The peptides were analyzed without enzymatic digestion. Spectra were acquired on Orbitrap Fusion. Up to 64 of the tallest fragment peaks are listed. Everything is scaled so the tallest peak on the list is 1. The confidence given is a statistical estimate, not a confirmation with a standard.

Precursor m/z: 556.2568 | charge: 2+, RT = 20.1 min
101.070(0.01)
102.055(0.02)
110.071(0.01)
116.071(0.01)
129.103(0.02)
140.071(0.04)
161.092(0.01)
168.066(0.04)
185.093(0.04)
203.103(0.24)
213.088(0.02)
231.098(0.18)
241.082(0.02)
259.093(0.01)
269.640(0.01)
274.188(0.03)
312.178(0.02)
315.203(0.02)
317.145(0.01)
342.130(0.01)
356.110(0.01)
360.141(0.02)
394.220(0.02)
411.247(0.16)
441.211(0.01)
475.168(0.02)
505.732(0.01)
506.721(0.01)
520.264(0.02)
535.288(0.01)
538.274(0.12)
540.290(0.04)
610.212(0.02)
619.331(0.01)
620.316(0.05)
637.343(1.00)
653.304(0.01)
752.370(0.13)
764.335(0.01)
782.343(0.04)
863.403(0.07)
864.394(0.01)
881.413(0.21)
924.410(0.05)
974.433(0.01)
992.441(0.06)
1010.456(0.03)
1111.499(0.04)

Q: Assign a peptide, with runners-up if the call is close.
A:
1. TEEDPEHRV [99%]

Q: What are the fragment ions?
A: y2 +RV (274.188) | y3 +H (411.247) | y4 +E (540.290) | y5 +P (637.343) | y6 +D (752.370) | y7 +E (881.413) | y7 2+ (441.211) | y8 +E (1010.456) | y8 2+ (505.732) | b2 +TE (231.098) | b3 +E (360.141) | b4 +D (475.168) | y3-NH3 (394.220) | y5-H2O (619.331) | y5-NH3 (620.316) | y7-H2O (863.403) | y7-NH3 (864.394) | y8-H2O (992.441) | b2-H2O (213.088) | b3-H2O (342.130) | a2 (203.103) | parent (1111.499) | internal EE-H2O (241.082) | internal EE (259.093) | internal PEHR (520.264) | Imm-E (102.055) | Imm-H (110.071)

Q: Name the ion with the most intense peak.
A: The peak at m/z 637.343 comes from y5, that is, the last 5 residues (PEHRV), charge 1+.